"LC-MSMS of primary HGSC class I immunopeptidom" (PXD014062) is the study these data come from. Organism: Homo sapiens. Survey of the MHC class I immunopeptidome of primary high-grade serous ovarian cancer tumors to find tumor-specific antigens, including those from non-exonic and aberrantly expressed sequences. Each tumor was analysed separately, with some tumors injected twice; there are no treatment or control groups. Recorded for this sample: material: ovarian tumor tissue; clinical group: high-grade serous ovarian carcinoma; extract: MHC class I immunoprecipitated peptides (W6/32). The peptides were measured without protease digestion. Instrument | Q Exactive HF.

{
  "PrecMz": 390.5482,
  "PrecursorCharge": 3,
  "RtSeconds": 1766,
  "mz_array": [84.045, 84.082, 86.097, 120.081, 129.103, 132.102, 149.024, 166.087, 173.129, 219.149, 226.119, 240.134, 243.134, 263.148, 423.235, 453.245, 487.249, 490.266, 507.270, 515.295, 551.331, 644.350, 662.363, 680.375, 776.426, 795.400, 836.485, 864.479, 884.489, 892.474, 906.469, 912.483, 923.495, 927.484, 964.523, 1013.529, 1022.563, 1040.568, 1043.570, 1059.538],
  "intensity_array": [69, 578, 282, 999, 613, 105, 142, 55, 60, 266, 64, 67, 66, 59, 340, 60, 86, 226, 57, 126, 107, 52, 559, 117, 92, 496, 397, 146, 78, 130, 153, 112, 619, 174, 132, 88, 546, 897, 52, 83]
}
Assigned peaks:
166.09: y_1 +F
423.24: y_3 +TR
551.33: y_4 +K
680.38: y_5 +E
795.40: y_6 +D
923.50: y_7 +K
1022.56: y_8 +V
490.27: b_4
662.36: y_5-H2O
906.47: y_7-NH3
453.25: y_7-H2O^2
219.15: a_2
515.30: int EKTR
84.05: E-H2O immonium
84.08: K-NH3 immonium
120.08: F immonium
Suggested sequence: FVKDEKTRF
Certainty: 99%
Modifications: none | Formula: C54H84N14O15 | Monoisotopic mass: 1168.6241 Da | Backbone bonds with an ion: 7 of 8 | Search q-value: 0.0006 | From protein: Coatomer subunit alpha (COPA, P53621) | Residues: 641-649 | Taxon: Homo sapiens | Neutral mass: 1168.623 Da | Order not shown by the fragments: T7-R8